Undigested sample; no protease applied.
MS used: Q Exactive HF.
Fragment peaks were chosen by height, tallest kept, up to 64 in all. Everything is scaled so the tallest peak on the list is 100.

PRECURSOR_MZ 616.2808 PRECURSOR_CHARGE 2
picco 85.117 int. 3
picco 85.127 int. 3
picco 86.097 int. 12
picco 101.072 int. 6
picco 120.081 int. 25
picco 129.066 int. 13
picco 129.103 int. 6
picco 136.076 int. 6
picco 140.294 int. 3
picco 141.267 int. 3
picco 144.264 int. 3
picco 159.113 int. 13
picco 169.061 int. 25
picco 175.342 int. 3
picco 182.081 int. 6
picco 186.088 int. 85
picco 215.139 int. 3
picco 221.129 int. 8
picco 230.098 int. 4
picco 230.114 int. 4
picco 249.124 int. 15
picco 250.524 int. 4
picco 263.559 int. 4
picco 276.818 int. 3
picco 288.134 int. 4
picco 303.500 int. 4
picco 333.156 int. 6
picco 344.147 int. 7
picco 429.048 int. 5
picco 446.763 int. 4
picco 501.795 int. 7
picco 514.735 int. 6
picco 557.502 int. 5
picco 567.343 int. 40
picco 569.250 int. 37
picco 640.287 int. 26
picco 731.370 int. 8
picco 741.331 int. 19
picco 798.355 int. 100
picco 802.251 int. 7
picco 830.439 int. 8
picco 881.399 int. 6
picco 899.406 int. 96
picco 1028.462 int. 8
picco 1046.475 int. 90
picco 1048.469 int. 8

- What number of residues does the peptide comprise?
  Residue count: 12.

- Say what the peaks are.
  y1 +Y: 182.081
y5: 569.250
y6 +A: 640.287
y7 +T: 741.331
y8 +G: 798.355
y9 +T: 899.406
y10 +F: 1046.475
b2 +GQ: 186.088
b3 +F: 333.156
y9-H2O: 881.399
y10-H2O: 1028.462
y10-H2O²⁺: 514.735
b2-NH3: 169.061
internal AG: 129.066
internal FT-CO: 221.129
internal GTA: 230.114
internal FT: 249.124
imm Q: 101.072
imm F: 120.081
imm Y: 136.076

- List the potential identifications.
  GQFTGTAGACRY
Estimated probability: 99%
Lower-ranked matches: none

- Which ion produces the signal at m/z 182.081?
  The ion observed at m/z 182.081 is y1. It represents the last residue (Y), charge 1+.

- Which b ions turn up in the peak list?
  b2 and b3.

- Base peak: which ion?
  The ion y8 gives the peak at m/z 798.355; it corresponds to the last 8 residues (GTAGACRY), charge 1+.

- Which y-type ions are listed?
  y1, y5, y6, y7, y8, y9 and y10.